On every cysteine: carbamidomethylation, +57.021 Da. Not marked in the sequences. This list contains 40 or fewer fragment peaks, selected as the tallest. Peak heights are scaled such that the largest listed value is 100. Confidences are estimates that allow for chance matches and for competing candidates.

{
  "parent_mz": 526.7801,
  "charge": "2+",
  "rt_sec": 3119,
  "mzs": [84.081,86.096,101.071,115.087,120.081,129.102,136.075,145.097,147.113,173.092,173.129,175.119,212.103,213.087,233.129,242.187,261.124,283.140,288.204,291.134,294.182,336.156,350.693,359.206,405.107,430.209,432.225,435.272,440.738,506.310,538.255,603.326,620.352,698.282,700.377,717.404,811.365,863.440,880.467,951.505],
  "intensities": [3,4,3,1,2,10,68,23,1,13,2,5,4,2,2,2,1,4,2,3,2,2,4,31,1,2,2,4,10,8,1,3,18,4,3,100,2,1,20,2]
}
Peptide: TAYPNAFIR 99%
Modifications: none; Molecular formula: C49H73N13O13; Intensity explained: 90%; From protein: Ribulose bisphosphate carboxylase small subunit, chloroplastic (RBCS, A0A9D5BGR9); Protein positions: 149-157; Taxon: Pisum sativum; Precursor neutral mass: 1051.546 Da; Residues the ladder does not order: none
Assignments: {"y1+": 175.12, "y2+": 288.20, "y3+": 435.27, "y4+": 506.31, "y5+": 620.35, "y6+": 717.40, "y6++": 359.21, "y7+": 880.47, "y7++": 440.74, "y8+": 951.51, "b2+": 173.09, "b3+": 336.16, "y5-NH3+": 603.33, "y6-NH3+": 700.38, "y6-NH3++": 350.69, "y7-NH3+": 863.44, "y7-NH3++": 432.23, "a2+": 145.10, "int(PN)": 212.10, "int(YP-CO)": 233.13, "int(YP)": 261.12, "int(PNA)": 283.14, "int(PNAF)": 430.21, "imm(L/I)": 86.10, "imm(F)": 120.08, "imm(Y)": 136.08}

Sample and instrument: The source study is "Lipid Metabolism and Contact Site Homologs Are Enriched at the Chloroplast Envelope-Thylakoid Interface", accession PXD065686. Species sampled: Lathyrus oleraceus. Proteolysis: trypsin. Acquired on Orbitrap Eclipse.